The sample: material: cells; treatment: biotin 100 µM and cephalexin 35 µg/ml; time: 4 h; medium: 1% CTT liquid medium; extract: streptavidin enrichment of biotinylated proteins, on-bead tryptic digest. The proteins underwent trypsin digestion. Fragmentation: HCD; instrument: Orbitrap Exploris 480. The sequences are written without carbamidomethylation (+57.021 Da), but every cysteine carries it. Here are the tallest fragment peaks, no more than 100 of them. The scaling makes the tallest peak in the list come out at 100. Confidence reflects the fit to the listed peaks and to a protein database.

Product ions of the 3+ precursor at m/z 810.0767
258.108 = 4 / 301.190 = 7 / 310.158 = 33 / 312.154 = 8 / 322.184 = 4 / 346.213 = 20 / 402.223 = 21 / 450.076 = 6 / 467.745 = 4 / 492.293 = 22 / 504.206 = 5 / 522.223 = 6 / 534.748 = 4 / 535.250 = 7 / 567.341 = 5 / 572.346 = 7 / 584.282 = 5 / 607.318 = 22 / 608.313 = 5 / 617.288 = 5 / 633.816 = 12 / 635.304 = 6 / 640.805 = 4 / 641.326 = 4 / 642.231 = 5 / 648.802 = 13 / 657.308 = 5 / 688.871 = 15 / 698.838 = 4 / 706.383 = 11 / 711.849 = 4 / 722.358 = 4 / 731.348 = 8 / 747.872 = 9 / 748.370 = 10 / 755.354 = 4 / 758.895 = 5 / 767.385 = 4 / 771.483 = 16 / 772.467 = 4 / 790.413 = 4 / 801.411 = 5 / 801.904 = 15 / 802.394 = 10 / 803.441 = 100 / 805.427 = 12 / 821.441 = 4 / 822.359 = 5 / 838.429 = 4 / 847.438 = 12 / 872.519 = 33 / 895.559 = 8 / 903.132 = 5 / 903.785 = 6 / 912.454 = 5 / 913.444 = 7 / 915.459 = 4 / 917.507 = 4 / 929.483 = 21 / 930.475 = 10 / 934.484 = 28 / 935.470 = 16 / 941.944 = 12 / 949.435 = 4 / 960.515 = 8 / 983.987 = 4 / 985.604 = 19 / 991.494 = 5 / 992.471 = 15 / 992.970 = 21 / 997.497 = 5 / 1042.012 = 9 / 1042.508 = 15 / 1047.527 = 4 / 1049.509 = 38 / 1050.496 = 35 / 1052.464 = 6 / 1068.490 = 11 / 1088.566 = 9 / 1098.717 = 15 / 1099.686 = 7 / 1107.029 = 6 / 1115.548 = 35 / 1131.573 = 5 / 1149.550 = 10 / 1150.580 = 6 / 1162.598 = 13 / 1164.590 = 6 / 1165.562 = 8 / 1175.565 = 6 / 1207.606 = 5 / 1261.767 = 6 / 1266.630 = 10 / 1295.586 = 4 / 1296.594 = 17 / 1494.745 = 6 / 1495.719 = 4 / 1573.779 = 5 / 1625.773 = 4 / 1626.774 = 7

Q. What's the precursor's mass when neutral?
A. 2427.208 Da, calculated as (m/z − 1.00728) × 3.

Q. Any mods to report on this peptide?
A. Yes. Modification(s): biotinylation on K10.

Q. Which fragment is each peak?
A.
  312.154 int(PVD)
  322.184 y2
  346.213 b3
  402.223 y7++
  467.745 y8++
  492.293 y4
  607.318 y5
  633.816 b10++
  706.383 y6
  747.872 b12++
  748.370 b12++ isotope
  758.895 y11++
  803.441 y7
  912.454 b9
  913.444 y14++
  934.484 y8
  941.944 y15++
  992.471 y16++
  992.970 y16++ isotope
  1042.012 y17++
  1042.508 y17++ isotope
  1049.509 y9
  1107.029 y18-NH3++
  1115.548 y18++
  1162.598 y10
  1266.630 b10
  1494.745 b12
  1573.779 y12
  1625.773 b13
  1626.774 b13 isotope

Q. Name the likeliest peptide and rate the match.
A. VVFVTGHDGK[Biotin]IDMPVDAVFR [0.90]

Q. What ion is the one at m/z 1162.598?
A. The ion observed at m/z 1162.598 is y10. It represents the last 10 residues (IDMPVDAVFR), charge 1+.